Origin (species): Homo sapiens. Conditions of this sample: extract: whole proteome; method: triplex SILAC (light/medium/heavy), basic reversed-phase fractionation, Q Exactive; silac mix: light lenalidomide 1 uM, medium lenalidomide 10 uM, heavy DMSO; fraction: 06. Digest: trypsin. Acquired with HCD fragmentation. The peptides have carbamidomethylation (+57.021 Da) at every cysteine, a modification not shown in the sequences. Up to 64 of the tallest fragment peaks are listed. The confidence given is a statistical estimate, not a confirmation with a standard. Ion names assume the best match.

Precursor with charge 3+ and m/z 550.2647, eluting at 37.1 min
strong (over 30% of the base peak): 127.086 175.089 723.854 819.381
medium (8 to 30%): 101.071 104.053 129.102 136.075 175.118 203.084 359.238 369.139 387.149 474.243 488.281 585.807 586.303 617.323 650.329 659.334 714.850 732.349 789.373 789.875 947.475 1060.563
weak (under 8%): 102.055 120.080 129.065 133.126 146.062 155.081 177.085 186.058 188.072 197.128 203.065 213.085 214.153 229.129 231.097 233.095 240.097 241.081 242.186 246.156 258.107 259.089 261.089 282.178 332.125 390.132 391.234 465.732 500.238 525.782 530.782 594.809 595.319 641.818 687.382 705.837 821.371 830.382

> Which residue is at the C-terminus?
It is arginine (R).

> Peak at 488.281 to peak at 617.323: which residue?
Measured gap 129.042 versus residue mass 129.043: a match to glutamate (E).

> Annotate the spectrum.
* 175.118 = y1
* 246.156 = y2
* 359.238 = y3
* 488.281 = y4
* 617.323 = y5
* 732.349 = y6
* 819.381 = y7
* 947.475 = y8
* 474.243 = y8²⁺
* 1060.563 = y9
* 530.782 = y9²⁺
* 594.809 = y10²⁺
* 659.334 = y11²⁺
* 723.854 = y12²⁺
* 789.373 = y13²⁺
* 203.084 = b2
* 332.125 = b3
* 229.129 = y2-NH3
* 465.732 = y8-NH3²⁺
* 585.807 = y10-H2O²⁺
* 586.303 = y10-NH3²⁺
* 650.329 = y11-H2O²⁺
* 714.850 = y12-H2O²⁺
* 175.089 = a2
* 203.065 = SD internal
* 231.097 = EE-CO internal
* 233.095 = ME-CO internal
* 240.097 = EQ-H2O internal
* 241.081 = EE-H2O internal
* 242.186 = LK internal
* 258.107 = EQ internal
* 259.089 = EE internal
* 261.089 = ME internal
* 369.139 = EEQ-H2O internal
* 387.149 = EEQ internal
* 390.132 = MEE internal
* 101.071 = Q immonium
* 102.055 = E immonium
* 104.053 = M immonium
* 789.875 = y13²⁺ M+1

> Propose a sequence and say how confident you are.
- AMEEQLKSDEELAR [near certain]

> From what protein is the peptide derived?
E3 ubiquitin-protein ligase RNF168 (RNF168, Q8IYW5), residues 167 to 180.